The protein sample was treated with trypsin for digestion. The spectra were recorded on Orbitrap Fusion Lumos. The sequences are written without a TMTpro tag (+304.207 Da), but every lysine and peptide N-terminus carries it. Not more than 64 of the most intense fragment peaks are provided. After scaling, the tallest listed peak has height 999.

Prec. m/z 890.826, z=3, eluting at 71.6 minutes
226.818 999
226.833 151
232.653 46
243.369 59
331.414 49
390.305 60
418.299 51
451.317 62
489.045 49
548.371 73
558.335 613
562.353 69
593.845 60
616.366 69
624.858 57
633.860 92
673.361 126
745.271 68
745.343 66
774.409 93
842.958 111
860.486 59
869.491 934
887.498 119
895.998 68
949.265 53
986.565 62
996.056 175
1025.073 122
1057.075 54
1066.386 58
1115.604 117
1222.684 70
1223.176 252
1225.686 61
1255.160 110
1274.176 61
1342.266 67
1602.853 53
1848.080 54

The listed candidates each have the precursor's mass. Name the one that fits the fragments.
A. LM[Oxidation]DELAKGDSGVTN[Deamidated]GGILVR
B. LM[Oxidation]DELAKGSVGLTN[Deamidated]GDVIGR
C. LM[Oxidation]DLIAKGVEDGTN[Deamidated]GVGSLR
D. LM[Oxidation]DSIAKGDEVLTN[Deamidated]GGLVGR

D. Matched b and y ions stand at 4 for A, 2 for B, 2 for C and 12 for D.

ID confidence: 0.99
Fragment matches: {"y9-H2O+": 869.491, "y6+": 558.335, "y17++": 996.056, "y7+": 673.361, "y9+": 887.498, "y11+": 1115.604, "b10++": 842.958, "y8+": 774.409, "b3-CH4SO+": 616.366, "y15++": 895.998, "y10+": 986.565, "a1+": 390.305, "y14++": 860.486, "b14++": 1057.075, "b1+": 418.299}